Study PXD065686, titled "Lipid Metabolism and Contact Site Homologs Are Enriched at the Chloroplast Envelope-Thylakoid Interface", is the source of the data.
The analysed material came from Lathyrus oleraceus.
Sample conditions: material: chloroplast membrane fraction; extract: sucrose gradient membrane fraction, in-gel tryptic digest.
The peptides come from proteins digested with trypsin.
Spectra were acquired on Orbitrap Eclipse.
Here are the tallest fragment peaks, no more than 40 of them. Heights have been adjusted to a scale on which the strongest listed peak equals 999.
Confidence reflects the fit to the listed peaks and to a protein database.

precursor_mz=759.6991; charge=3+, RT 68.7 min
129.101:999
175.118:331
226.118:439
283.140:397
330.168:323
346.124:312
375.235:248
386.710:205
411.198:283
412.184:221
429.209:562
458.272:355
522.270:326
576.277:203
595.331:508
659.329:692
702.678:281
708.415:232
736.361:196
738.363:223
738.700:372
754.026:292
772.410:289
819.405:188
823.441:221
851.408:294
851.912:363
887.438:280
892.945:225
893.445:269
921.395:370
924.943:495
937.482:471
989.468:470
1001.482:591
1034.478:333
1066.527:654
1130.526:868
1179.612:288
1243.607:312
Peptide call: GNKEFTEDLLENDIHM(ox)TVR [confident, 99%]
Mods: oxidation on M16
Molecular formula: C96H153N27O35S
Calculated monoisotopic mass: 2276.0743 Da
Mass error: +0.5 ppm
Matched intensity: 90%
Bonds covered: 15 of 18
From protein: Chalcone isomerase domain-containing protein (KIW84_032202, A0A9D4XV48)
Protein positions: 148-166
Species: Pisum sativum
Observed mass: 2276.075 Da
Explained peaks:
y1+: 175.118
b3-NH3+: 283.140
y5++: 330.168
int. TED: 346.124
y3+: 375.235
y6++: 386.710
b4-H2O+: 411.198
b4-NH3+: 412.184
b4+: 429.209
y4-CH4SO+: 458.272
y4+: 522.270
b5+: 576.277
y5-CH4SO+: 595.331
y5+: 659.329
y17+++: 702.678
y6-CH4SO+: 708.415
y12++: 736.361
p-CH4SO+++: 738.363
p-CH4SO+++ isotope: 738.700
p-NH3+++: 754.026
y6+: 772.410
y14-CH4SO++: 819.405
y7-CH4SO+: 823.441
y14++: 851.408
y14++ isotope: 851.912
y7+: 887.438
y15-CH4SO++: 892.945
y15-CH4SO++ isotope: 893.445
b8+: 921.395
y15++: 924.943
y8-CH4SO+: 937.482
y16++: 989.468
y8+: 1001.482
b9+: 1034.478
y9-CH4SO+: 1066.527
y9+: 1130.526
y10-CH4SO+: 1179.612
y10+: 1243.607